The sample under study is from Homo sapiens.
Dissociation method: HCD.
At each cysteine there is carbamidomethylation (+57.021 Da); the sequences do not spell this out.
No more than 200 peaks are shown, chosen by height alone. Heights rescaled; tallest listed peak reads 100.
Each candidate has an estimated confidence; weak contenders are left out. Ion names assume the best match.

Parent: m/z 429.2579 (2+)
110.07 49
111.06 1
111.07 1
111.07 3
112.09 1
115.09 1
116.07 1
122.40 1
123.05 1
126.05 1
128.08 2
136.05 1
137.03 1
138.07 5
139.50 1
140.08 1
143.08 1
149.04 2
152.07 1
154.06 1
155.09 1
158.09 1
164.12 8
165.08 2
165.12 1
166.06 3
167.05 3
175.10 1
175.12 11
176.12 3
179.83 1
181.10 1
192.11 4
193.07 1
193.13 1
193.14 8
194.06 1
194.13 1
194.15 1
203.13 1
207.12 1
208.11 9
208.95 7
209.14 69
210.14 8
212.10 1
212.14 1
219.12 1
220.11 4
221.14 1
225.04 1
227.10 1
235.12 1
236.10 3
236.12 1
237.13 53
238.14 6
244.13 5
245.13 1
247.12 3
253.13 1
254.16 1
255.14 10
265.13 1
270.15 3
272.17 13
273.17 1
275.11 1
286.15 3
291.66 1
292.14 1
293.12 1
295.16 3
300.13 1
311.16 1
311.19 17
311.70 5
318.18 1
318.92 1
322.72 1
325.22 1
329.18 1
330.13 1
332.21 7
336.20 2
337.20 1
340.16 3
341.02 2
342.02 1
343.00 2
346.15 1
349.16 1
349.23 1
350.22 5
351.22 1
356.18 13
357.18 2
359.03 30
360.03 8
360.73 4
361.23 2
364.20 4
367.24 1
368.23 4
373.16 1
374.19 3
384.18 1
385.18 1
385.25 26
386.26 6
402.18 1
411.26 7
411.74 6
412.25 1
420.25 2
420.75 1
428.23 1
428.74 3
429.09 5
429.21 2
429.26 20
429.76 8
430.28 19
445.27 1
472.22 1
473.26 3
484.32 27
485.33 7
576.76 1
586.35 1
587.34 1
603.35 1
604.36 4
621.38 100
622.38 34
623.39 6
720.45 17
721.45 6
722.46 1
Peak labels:
- y1, 175.12
- y2, 272.17
- y3, 385.25
- y4, 484.32
- y5, 621.38
- y5++, 311.19
- y6, 720.45
- y6++, 360.73
- b2, 237.13
- b3, 374.19
- b4, 473.26
- b5, 586.35
- y1-NH3, 158.09
- y2-H2O, 254.16
- y2-NH3, 255.14
- y3-H2O, 367.24
- y3-NH3, 368.23
- y5-NH3, 604.36
- b2-H2O, 219.12
- b3-H2O, 356.18
- a2, 209.14
- precursor-H2O++, 420.25
- precursor++, 429.26
- int(VHV), 336.20
- int(HVL), 350.22
- imm. H, 110.07
- imm. R-NH3, 112.09
- imm. H isotope, 111.07
- a2 isotope, 210.14
- b2 isotope, 238.14
- y2 isotope, 273.17
- y5++ isotope, 311.70
- int(VHV) isotope, 337.20
- int(HVL) isotope, 351.22
- b3-H2O isotope, 357.18
- y6++ isotope, 361.23
- y3 isotope, 386.26
- precursor-H2O++ isotope, 420.75
- precursor++ isotope, 429.76
- y4 isotope, 485.33
- y5 isotope, 622.38
- y5 2nd isotope, 623.39
- y6 isotope, 721.45
- y6 2nd isotope, 722.46
Likeliest peptide: HVHVLPR
Certainty: high, 99%
Modifications: none; Elemental formula: C39H64N14O8; Error: -2.2 ppm; Intensity explained: 71%; Source protein: Bis(5'-adenosyl)-triphosphatase (FHIT, P49789); Taxon: Homo sapiens; Residues the ladder does not order: none